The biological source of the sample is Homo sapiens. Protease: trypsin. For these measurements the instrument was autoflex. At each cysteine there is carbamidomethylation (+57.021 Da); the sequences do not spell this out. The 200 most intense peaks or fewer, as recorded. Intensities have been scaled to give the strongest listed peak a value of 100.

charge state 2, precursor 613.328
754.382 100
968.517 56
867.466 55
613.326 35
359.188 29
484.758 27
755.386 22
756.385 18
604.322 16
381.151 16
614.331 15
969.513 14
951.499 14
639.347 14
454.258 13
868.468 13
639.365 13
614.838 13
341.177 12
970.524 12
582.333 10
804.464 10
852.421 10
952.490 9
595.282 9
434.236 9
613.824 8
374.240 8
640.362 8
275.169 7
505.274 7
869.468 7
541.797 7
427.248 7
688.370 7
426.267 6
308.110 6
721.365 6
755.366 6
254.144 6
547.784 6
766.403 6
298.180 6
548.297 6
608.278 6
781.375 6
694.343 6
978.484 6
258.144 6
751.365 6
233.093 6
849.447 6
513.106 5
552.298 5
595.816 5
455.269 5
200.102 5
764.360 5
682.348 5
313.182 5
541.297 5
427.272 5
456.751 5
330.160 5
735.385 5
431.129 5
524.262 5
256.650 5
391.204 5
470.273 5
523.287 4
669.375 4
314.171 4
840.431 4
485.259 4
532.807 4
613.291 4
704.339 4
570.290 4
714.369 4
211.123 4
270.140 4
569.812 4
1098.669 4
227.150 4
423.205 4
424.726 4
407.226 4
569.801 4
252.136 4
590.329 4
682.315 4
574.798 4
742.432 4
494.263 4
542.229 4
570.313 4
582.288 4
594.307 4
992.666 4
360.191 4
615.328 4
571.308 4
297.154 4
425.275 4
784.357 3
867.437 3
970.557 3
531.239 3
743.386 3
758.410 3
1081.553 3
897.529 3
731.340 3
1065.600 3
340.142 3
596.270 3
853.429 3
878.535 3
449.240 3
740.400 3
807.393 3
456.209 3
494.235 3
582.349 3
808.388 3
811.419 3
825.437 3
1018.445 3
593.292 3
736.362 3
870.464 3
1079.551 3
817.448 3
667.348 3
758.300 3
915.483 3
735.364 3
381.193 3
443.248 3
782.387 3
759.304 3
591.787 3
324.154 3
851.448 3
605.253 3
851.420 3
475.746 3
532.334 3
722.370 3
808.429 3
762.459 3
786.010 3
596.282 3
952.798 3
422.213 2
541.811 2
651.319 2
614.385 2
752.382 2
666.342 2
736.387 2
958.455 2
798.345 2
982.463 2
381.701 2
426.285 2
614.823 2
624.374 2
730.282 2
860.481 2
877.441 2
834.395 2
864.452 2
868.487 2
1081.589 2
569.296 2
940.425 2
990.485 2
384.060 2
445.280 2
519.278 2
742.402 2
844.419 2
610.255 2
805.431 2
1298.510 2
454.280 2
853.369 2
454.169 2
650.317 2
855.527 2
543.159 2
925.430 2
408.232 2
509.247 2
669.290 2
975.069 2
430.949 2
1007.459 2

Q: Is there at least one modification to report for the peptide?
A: No.

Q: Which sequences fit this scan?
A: SGLTIDGHAVGAK
Certainty: high, 99%
Lower-ranked matches: n/a

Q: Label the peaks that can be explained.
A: 754.382: y8, 968.517: y10, 867.466: y9, 613.326: p++, 359.188: b4, 484.758: y10++, 755.386: y8 isotope, 756.385: y8 2nd isotope, 604.322: p-H2O++, 381.151: DGHA internal, 969.513: y10 isotope, 951.499: b10, 454.258: b5-H2O, 868.468: y9 isotope, 639.365: y7, 341.177: b4-H2O, 970.524: y10 2nd isotope, 582.333: y6, 852.421: b9, 434.236: y9++, 613.824: p++ isotope, 374.240: y4, 275.169: y3, 869.468: y9 2nd isotope, 781.375: b8, 258.144: b3, 849.447: y9-H2O, 541.297: y11++, 485.259: y10++ isotope, 569.812: y12++, 570.313: y12++ isotope, 360.191: b4 isotope, 853.429: b9 isotope, 736.362: y8-H2O, 870.464: y9 3rd isotope, 1079.551: b12, 443.248: LTID internal, 475.746: y10-H2O++, 834.395: b9-H2O, 1081.589: y11, 569.296: b6-H2O, 990.485: b11-H2O, 445.280: y5

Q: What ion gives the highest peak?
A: That's y8 at m/z 754.382, in other words the last 8 residues (DGHAVGAK), charge 1+.

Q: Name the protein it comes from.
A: IgGFc-binding protein (FCGBP, Q9Y6R7), residues 368 to 380.